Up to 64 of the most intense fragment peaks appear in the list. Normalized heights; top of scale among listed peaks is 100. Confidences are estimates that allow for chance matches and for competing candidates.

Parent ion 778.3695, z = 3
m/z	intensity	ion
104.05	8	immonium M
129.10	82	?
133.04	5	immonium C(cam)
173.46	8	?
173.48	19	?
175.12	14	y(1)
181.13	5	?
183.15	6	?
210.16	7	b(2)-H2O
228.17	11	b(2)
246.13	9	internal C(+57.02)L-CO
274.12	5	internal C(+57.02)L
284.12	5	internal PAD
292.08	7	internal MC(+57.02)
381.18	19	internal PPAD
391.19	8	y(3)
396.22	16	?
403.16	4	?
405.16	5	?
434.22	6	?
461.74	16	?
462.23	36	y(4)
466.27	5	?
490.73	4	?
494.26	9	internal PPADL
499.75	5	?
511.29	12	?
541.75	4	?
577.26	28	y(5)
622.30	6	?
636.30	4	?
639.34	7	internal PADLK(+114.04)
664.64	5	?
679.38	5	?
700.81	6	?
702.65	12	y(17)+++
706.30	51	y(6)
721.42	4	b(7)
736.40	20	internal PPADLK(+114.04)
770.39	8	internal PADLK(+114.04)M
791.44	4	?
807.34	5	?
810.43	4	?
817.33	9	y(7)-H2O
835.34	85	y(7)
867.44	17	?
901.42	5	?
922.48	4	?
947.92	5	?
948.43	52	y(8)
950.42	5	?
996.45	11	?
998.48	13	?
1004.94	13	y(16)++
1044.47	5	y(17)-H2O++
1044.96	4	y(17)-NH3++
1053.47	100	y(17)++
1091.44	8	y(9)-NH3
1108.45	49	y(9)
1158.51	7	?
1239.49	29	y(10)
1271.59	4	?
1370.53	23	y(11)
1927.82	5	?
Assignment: KVPPADLK(+114.04)MMC(+57.02)LEEDASER
Assignment confidence: very high
Also possible: none
Modifications: a diglycine remnant of ubiquitin on K8 and carbamidomethylation on C11; Calculated mass: 2332.0861 Da; Error: +0.2 ppm; Share of listed intensity explained: 67%; Bond coverage: 13 of 18; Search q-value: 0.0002; Protein match: Solute carrier family 22 member 1 (Slc22a1, O08966); Location: 312-330; Precursor neutral mass: 2332.087 Da; Stretches of unproven order: K1-V2, P4-L7, S17-E18

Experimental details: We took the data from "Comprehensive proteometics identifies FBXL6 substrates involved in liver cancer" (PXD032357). Origin (species): Mus musculus. The sample: material: liver tissue; health: tumour-adjacent tissue. The peptides come from proteins digested with trypsin. The peptide ions were fragmented by HCD; the mass spectrometer was Orbitrap Fusion.